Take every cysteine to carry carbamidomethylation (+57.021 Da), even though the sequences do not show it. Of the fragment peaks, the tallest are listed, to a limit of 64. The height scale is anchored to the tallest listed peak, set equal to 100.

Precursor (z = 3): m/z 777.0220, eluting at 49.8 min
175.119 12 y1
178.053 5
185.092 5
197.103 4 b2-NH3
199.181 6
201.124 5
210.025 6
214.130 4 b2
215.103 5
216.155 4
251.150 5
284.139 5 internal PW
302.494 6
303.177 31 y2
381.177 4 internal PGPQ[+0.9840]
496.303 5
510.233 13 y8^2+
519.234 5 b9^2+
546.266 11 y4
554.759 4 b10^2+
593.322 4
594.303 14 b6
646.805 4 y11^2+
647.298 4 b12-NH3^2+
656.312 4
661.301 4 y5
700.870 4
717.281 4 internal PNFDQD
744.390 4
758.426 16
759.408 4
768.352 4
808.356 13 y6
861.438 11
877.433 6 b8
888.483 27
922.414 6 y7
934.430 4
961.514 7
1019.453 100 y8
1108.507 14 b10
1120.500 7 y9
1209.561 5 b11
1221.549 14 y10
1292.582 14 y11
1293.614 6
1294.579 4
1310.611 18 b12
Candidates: {"GRPGPQ[+0.9840]PWCATTPNFDQDQR": "90%"}
Elemental formula: C99H145N31O33S; Monoisotopic mass: 2328.0342 Da; Intensity explained: 68%; Source protein: Coagulation factor XII (F12, P00748); Precursor neutral mass: 2328.044 Da; Residues whose order the peaks leave open: G1-R2, P3-Q6, P7-W8, Q17-D18

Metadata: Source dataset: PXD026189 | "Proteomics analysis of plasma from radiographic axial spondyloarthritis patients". Origin (species): Homo sapiens. Conditions of this sample: material: depleted plasma; treatment: adalimumab; clinical group: axial spondyloarthritis, non-responder. The sample was digested using trypsin. The peptides were measured on Q Exactive HF.